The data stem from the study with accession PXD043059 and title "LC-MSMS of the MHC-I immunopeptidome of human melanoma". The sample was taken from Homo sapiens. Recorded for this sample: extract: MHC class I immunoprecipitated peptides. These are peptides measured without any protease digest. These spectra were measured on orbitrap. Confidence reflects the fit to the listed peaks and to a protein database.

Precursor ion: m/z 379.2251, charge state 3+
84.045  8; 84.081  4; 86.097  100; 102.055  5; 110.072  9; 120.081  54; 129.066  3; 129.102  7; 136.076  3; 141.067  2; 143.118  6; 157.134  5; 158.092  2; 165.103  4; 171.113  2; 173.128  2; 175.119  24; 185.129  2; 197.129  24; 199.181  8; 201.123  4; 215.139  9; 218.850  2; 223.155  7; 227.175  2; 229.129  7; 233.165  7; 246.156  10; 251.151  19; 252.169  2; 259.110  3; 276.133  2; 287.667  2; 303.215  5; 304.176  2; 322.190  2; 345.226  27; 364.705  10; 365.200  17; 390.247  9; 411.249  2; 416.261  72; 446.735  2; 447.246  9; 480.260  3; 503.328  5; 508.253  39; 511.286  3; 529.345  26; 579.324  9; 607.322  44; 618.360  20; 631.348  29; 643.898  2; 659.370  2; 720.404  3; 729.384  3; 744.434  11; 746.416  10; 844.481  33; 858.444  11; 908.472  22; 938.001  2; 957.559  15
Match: HLAGEVLAVAR
P(correct): 99%
Modifications: none
Chemical formula: C50H86N16O14
Monoisotopic mass: 1134.6509 Da
Matched intensity: 55%
Backbone bonds with an ion: 8 of 10
Source protein: UPF0739 protein C1orf74 (C1orf74, Q96LT6)
Precursor neutral mass: 1134.653 Da
Order not shown by the fragments: H1-L2, G4-E5
Fragment assignments: 84.045 (immonium E-H2O), 86.097 (immonium L/I), 102.055 (immonium E), 110.072 (immonium H), 129.066 (AG internal), 143.118 (AV-CO internal), 157.134 (LA-CO internal), 158.092 (y1-NH3), 171.113 (AV internal), 175.119 (y1), 185.129 (LA internal), 223.155 (a2), 229.129 (y2-NH3), 246.156 (y2), 251.151 (b2), 304.176 (b3-H2O), 322.190 (b3), 345.226 (y3), 416.261 (y4), 480.260 (a5), 508.253 (b5), 529.345 (y5), 579.324 (a6), 607.322 (b6), 720.404 (b7)